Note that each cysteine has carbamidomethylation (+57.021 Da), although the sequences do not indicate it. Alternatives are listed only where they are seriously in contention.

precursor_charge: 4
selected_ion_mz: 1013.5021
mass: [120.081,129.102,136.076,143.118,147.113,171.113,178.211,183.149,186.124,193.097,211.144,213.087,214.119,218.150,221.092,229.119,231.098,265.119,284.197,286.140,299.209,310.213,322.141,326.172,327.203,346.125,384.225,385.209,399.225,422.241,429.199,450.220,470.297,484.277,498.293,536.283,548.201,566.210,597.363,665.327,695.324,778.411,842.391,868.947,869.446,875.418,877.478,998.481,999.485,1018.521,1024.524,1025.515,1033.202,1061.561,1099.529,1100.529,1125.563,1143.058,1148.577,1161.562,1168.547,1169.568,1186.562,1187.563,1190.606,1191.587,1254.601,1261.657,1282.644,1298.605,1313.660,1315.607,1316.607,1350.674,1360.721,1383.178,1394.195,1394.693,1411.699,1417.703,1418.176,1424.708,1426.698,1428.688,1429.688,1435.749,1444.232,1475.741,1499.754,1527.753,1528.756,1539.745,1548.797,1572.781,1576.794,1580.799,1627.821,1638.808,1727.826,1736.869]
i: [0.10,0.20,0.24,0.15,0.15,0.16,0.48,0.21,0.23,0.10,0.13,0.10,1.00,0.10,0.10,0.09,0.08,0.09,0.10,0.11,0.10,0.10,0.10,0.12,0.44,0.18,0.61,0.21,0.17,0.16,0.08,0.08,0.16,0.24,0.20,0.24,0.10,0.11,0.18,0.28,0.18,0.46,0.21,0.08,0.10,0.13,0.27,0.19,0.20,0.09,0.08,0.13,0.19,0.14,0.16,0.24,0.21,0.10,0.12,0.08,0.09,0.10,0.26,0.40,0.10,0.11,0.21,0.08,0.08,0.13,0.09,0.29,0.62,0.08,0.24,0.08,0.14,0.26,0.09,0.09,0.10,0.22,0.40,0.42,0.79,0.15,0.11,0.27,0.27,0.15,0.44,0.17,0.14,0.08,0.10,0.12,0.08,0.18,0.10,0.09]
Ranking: none found

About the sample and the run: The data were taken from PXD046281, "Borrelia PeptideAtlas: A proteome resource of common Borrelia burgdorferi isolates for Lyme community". Biological source: Borreliella burgdorferi. Experimental condition: run type: fraction series; strain: B31-5A4; extract: total proteome, high pH reversed-phase fractionation; fraction: fraction 6.